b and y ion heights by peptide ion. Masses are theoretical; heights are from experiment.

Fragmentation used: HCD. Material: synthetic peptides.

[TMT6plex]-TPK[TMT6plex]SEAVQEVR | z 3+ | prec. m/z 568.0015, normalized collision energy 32
> 175.119 ... 23.07 = y1
> 274.187 ... 53.86 = y2
> 331.218 ... 15.38 = b1
> 501.305 ... 15.38 = b5++
> 536.824 ... 15.38 = b6++
> 586.358 ... 23.07 = b7++
> 650.387 ... 30.76 = b8++
> 686.393 ... 61.52 = y10++
> 701.394 ... 15.38 = y6
> 714.909 ... 100.00 = b9++
> 764.443 ... 15.38 = b10++

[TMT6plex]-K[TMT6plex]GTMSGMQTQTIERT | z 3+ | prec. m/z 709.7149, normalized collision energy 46
> 120.066 ... 4.00 = y1
> 276.167 ... 40.99 = y2
> 294.218 ... 8.00 = b1++
> 322.728 ... 13.00 = b2++
> 373.252 ... 42.99 = b3++
> 405.209 ... 11.00 = y3
> 438.772 ... 26.00 = b4++
> 482.289 ... 38.99 = b5++
> 510.799 ... 100.00 = b6++
> 518.293 ... 22.00 = y4
> 576.320 ... 35.01 = b7++
> 587.428 ... 12.00 = b1
> 619.341 ... 14.00 = y5
> 640.349 ... 37.99 = b8++
> 644.450 ... 5.00 = b2
> 690.873 ... 8.00 = b9++
> 745.497 ... 7.00 = b3
> 747.400 ... 18.99 = y6
> 805.426 ... 2.00 = b11++
> 876.538 ... 4.00 = b4
> 963.570 ... 5.00 = b5
> 976.506 ... 6.00 = y8
> 1020.591 ... 11.00 = b6
> 1107.546 ... 2.00 = y9
> 1164.568 ... 4.00 = y10
> 1251.600 ... 4.00 = y11
> 1279.690 ... 2.00 = b8
> 1540.709 ... 3.00 = y14

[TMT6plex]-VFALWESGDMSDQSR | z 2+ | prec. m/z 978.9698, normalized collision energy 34
> 175.119 ... 26.00 = y1
> 262.151 ... 7.00 = y2
> 329.239 ... 93.02 = b1
> 390.210 ... 100.00 = y3
> 476.307 ... 56.98 = b2
> 505.237 ... 4.00 = y4
> 547.344 ... 83.01 = b3
> 592.269 ... 7.00 = y5
> 660.428 ... 73.00 = b4
> 723.309 ... 66.99 = y6
> 838.336 ... 3.00 = y7
> 846.508 ... 22.00 = b5
> 895.357 ... 10.00 = y8
> 975.550 ... 24.00 = b6
> 982.389 ... 28.00 = y9
> 1062.582 ... 6.00 = b7
> 1111.432 ... 16.00 = y10
> 1119.604 ... 1.00 = b8
> 1234.631 ... 16.00 = b9
> 1297.511 ... 24.00 = y11
> 1365.671 ... 2.00 = b10
> 1410.595 ... 11.00 = y12
> 1481.633 ... 8.00 = y13
> 1567.730 ... 7.00 = b12
> 1628.701 ... 12.00 = y14

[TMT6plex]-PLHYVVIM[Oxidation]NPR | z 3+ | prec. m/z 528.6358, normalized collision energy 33
> 175.119 ... 3.00 = y1
> 272.172 ... 6.00 = y2
> 289.187 ... 100.00 = b3++
> 323.671 ... 3.00 = y5++
> 370.718 ... 87.99 = b4++
> 373.205 ... 2.00 = y6++
> 386.215 ... 6.00 = y3
> 420.252 ... 41.99 = b5++
> 440.307 ... 52.98 = b2
> 469.787 ... 18.01 = b6++
> 526.329 ... 1.00 = b7++
> 533.250 ... 14.00 = y4
> 577.366 ... 68.02 = b3
> 599.846 ... 1.00 = b8++
> 646.334 ... 20.00 = y5
> 656.868 ... 15.00 = b9++
> 705.394 ... 1.00 = b10++
> 740.429 ... 9.00 = b4
> 745.403 ... 32.01 = y6
> 839.498 ... 3.00 = b5
> 844.471 ... 13.00 = y7
> 938.566 ... 1.00 = b6
> 1007.534 ... 5.00 = y8

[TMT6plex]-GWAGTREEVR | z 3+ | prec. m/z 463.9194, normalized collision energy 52
> 175.119 ... 100.00 = y1
> 274.187 ... 64.99 = y2
> 287.192 ... 66.02 = b1
> 403.230 ... 11.00 = y3
> 429.743 ... 5.00 = b6++
> 473.271 ... 37.99 = b2
> 532.273 ... 12.00 = y4
> 544.308 ... 17.00 = b3
> 601.330 ... 11.00 = b4
> 702.377 ... 2.00 = b5

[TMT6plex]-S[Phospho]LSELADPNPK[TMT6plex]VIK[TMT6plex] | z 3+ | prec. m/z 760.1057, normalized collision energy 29
> 376.276 ... 3.00 = y1
> 397.169 ... 3.00 = b1
> 489.360 ... 2.00 = y2
> 521.873 ... 16.00 = y5++
> 588.428 ... 1.00 = y3
> 627.421 ... 100.00 = y7++
> 684.934 ... 2.00 = y8++
> 720.453 ... 2.00 = y9++
> 726.327 ... 1.00 = b4
> 776.995 ... 2.00 = y10++
> 839.411 ... 1.00 = b5
> 885.032 ... 1.00 = y12++
> 941.574 ... 1.00 = y13++
> 1025.475 ... 12.00 = b7

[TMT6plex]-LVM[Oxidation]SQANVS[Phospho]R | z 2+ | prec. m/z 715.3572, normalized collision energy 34
> 175.119 ... 33.01 = y1
> 343.254 ... 100.00 = b1
> 442.323 ... 54.00 = b2
> 589.358 ... 13.00 = b3
> 676.390 ... 7.00 = b4
> 804.449 ... 7.00 = b5
> 875.486 ... 7.00 = b6

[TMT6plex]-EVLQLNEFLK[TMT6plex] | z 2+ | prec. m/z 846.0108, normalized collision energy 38
> 359.213 ... 18.99 = b1
> 376.276 ... 100.00 = y1
> 458.281 ... 15.00 = b2
> 489.360 ... 7.00 = y2
> 571.365 ... 9.00 = b3
> 636.428 ... 6.00 = y3
> 699.424 ... 13.00 = b4
> 765.471 ... 3.00 = y4
> 812.508 ... 4.00 = b5
> 879.514 ... 6.00 = y5
> 926.551 ... 2.00 = b6
> 992.598 ... 3.00 = y6
> 1055.593 ... 3.00 = b7
> 1120.656 ... 2.00 = y7
> 1202.662 ... 2.00 = b8
> 1233.740 ... 3.00 = y8
> 1315.746 ... 1.00 = b9
> 1332.809 ... 2.00 = y9

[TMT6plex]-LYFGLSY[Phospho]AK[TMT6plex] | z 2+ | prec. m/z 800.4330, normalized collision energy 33
> 343.254 ... 100.00 = b1
> 376.276 ... 37.99 = y1
> 447.313 ... 22.00 = y2
> 506.318 ... 68.99 = b2
> 547.778 ... 1.00 = y7++
> 629.310 ... 2.00 = y8++
> 653.386 ... 40.99 = b3
> 690.343 ... 13.00 = y3
> 710.407 ... 25.00 = b4
> 777.375 ... 35.01 = y4
> 823.492 ... 23.00 = b5
> 890.459 ... 12.00 = y5
> 910.524 ... 11.00 = b6
> 947.480 ... 37.99 = y6
> 1094.548 ... 27.00 = y7
> 1153.553 ... 4.00 = b7
> 1224.590 ... 6.00 = b8
> 1257.612 ... 29.00 = y8

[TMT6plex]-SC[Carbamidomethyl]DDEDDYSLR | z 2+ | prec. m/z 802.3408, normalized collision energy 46
> 175.119 ... 100.00 = y1
> 288.203 ... 16.00 = y2
> 317.202 ... 22.00 = b1
> 375.235 ... 12.00 = y3
> 477.233 ... 12.00 = b2
> 538.298 ... 71.00 = y4
> 592.260 ... 32.01 = b3
> 653.325 ... 23.00 = y5
> 707.287 ... 46.00 = b4
> 768.352 ... 5.00 = y6
> 836.329 ... 8.00 = b5
> 897.395 ... 8.00 = y7
> 951.356 ... 15.00 = b6
> 1012.422 ... 5.00 = y8
> 1066.383 ... 26.00 = b7